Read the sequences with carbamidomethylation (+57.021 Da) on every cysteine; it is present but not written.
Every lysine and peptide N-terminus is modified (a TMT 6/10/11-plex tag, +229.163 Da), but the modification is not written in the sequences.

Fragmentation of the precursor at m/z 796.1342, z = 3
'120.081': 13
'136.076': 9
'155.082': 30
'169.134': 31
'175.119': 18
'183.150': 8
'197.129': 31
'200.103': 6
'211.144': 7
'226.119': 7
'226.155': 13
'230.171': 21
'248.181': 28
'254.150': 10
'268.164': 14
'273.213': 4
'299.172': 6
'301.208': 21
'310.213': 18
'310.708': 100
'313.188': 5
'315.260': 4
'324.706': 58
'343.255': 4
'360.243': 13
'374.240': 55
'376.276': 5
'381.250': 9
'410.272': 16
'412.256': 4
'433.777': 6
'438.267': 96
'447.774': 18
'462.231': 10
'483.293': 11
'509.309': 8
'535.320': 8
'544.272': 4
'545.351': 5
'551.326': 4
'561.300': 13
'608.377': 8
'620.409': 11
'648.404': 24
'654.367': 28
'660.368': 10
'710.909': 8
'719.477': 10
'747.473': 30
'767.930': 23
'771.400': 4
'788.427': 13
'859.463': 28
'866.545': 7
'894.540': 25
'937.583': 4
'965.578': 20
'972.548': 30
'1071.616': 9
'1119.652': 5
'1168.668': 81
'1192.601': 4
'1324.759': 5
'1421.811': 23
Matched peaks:
ion	m/z
y(1) +R	175.12
y(4) +GTE	462.23
y(5) +V	561.30
y(6) +V	660.37
y(7) +Q	788.43
y(8) +A	859.46
y(9) +I	972.55
y(10) +V	1071.62
y(11) +P	1168.67
y(13) +GV	1324.76
y(14) +P	1421.81
b(1) +A	301.21
b(2) +H	438.27
b(3) +P	535.32
b(3)(2+)	268.16
b(4) +L	648.40
b(4)(2+)	324.71
b(5) +V	747.47
b(5)(2+)	374.24
b(6) +F	894.54
b(6)(2+)	447.77
b(7) +A	965.58
b(7)(2+)	483.29
b(9) +PG	1119.65
y(5)-17	544.27
y(7)-17	771.40
y(13)-17(2+)	654.37
b(9)-18(2+)	551.33
a(1)	273.21
a(2)	410.27
a(4)	620.41
a(5)	719.48
a(6)	866.55
a(7)	937.58
int(PG)	155.08
int(VP-28)	169.13
int(PL-28)	183.15
int(VP)	197.13
int(AQ)	200.10
int(PL)	211.14
int(APG)	226.12
int(PGV)	254.15
int(AQV)	299.17
int(PLV)	310.21
int(IAQ)	313.19
int(PVIA)	381.25
int(VIAQ)	412.26
int(PVIAQ)	509.31
int(PVIAQV)	608.38
immonium F	120.08
whole tag	230.17
Leading candidate: AHPLVFAPGVPVIAQVVGTER, confident, 99%
Backbone bonds with an ion: 18 of 20 | Protein: Phospholipase D2 (Pld2, P97813)

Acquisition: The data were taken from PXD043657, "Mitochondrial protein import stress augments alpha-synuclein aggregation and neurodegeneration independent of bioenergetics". The sample is from Mus musculus. Digestion enzyme: trypsin. The instrument in this experiment was Orbitrap Fusion Lumos.